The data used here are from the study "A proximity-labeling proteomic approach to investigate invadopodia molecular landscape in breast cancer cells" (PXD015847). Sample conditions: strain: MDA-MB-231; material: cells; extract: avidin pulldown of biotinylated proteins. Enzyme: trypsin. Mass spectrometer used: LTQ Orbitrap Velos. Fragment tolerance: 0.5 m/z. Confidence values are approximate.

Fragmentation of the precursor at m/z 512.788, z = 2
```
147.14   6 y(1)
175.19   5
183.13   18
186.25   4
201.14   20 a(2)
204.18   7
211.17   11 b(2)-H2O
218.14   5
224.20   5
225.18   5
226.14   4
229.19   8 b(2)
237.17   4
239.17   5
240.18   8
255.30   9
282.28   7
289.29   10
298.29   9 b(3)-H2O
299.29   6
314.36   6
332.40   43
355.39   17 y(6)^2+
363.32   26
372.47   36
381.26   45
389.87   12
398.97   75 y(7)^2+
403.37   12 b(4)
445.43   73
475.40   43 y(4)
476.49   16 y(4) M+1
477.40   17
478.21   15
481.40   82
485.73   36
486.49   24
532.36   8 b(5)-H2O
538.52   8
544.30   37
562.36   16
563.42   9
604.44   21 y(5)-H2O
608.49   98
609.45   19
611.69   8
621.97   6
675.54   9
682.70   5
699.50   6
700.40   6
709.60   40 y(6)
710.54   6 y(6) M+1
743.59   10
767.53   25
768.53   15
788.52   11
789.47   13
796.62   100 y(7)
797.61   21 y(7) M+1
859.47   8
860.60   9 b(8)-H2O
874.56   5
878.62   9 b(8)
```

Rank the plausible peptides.
EVSSFLSKK
Estimated confidence: 0.95

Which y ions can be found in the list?
y1, y4, y6 and y7.